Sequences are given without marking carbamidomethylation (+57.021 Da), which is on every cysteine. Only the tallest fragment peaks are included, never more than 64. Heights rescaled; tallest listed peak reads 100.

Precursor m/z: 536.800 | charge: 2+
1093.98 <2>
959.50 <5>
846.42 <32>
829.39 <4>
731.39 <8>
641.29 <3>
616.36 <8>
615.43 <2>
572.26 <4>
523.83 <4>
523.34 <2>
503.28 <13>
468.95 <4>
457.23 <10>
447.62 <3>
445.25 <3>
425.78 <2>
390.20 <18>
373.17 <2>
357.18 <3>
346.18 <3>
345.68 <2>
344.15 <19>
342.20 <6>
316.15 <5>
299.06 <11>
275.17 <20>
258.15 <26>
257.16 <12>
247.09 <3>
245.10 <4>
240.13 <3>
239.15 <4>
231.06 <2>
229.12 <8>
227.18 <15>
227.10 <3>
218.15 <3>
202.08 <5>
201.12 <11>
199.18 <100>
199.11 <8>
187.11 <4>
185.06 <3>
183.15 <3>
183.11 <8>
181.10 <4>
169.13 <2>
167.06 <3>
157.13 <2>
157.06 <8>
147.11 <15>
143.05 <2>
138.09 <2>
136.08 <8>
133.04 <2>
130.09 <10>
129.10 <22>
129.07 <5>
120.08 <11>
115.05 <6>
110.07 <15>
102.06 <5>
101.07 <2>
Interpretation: LIDDILDQK (confident)
Mods: none
Calculated mass: 1071.5812 Da
Backbone bonds with an ion: 8 of 8
Protein match: Apolipoprotein B-100 (apoba, A0A1S3SQ44)
Protein positions: 1184-1192
Protein's organism: Salmo salar
Peak assignments:
- y1, 147.11
- y2, 275.17
- y3, 390.20
- y4, 503.28
- y5, 616.36
- y6, 731.39
- y7, 846.42
- y8, 959.50
- b2, 227.18
- b3, 342.20
- b4, 457.23
- y1-18, 129.10
- y1-17, 130.09
- y2-18, 257.16
- y2-17, 258.15
- y3-17, 373.17
- y7-17, 829.39
- a2, 199.18
- internal ID-28, 201.12
- internal ID, 229.12
- internal DD, 231.06
- internal IDD, 344.15
- internal LDQ, 357.18
- Imm-Q, 101.07

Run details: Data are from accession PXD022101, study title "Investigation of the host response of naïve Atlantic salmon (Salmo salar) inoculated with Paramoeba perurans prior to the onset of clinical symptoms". Derived from Salmo salar. Recorded for this sample: material: blood serum. Proteolysis: trypsin. Acquired on Q Exactive with HCD.